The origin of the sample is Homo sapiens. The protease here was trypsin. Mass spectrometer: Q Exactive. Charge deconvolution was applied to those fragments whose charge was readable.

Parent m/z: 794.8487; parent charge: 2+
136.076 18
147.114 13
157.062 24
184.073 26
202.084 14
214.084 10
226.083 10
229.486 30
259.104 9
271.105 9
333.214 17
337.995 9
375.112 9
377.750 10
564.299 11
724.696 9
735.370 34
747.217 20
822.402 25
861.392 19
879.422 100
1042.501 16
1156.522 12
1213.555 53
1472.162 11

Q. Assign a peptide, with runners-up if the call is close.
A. GGSSSGGGYGSGGGGSSSVK [confident, 99%]

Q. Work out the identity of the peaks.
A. 136.08 [imm(Y)], 147.11 [y1], 184.07 [b3-H2O], 202.08 [b3], 259.10 [int SGGG], 271.11 [b4-H2O], 333.21 [y3], 564.30 [y6], 735.37 [y9], 822.40 [y10], 879.42 [y11], 1042.50 [y12], 1156.52 [y14], 1213.56 [y15]

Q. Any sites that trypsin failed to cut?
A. Missed cleavages: none.

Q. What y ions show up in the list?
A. y1, y3, y6, y9, y10, y11, y12, y14 and y15.

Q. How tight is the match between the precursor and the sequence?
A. Calc. m/z 794.8453, error +4.2 ppm.